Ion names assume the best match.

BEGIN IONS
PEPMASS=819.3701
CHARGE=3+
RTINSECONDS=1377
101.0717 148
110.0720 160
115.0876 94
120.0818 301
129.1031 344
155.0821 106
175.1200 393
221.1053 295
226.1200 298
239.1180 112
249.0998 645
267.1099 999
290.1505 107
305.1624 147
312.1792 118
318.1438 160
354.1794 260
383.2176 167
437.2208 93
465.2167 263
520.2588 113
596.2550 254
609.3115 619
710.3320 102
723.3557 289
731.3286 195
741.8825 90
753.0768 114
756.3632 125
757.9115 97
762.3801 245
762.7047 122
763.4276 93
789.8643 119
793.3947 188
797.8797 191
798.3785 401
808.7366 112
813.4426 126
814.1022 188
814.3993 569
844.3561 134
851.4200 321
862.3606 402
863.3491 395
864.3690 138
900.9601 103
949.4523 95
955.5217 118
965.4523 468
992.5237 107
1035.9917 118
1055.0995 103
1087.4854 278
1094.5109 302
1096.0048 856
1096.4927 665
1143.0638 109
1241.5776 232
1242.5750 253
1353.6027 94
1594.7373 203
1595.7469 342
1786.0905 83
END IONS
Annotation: 101.0717 immonium Q; 110.0720 immonium H; 120.0818 immonium F; 155.0821 internal PG; 175.1200 y1; 226.1200 internal PQ; 239.1180 a2; 249.0998 b2-H2O; 267.1099 b2; 305.1624 y5++; 312.1792 y2; 354.1794 internal PQQ; 383.2176 y3; 465.2167 internal PGYF; 596.2550 internal PGYFM; 609.3115 y5; 723.3557 y6; 731.3286 b6; 797.8797 y14++; 844.3561 b7-H2O; 851.4200 y8; 862.3606 b7; 965.4523 y9; 1087.4854 b9; 1094.5109 y10; 1241.5776 y11; 1242.5750 y11 isotope; 1594.7373 y14; 1595.7469 y14 isotope
Best candidate: EHPGYFMPQQFENGANPEAHR
Confidence: high
Close rivals: none
Share of listed intensity explained: 56% | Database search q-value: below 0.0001 | From protein: Cysteine synthase (DEACI_2343, A0A8S0XBV4) | Taxon: Acididesulfobacillus acetoxydans | Neutral mass: 2455.088 Da | Residues whose order the peaks leave open: E1-H2, P3-F6, P8-Q9, G14-A15, P17-E18

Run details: The sample analysed here came from Acididesulfobacillus acetoxydans. Cells sonicated, proteins reduced, alkylated, captured by protein aggregation capture, trypsin digested, C8 cleanup; nanoLC EASY-nLC1000 C18 50 min gradient, Orbitrap Exploris 480 DDA, MaxQuant LFQ. Sample details: strain: DSM 29876; material: cells; medium: anoxic basal medium with glycerol and yeast extract; time: mid-exponential phase; treatment: sulfate as electron acceptor (20 mM sulfate). Protein cleavage by trypsin. Tandem mass spectra were obtained on Orbitrap Exploris 480 by means of HCD fragmentation.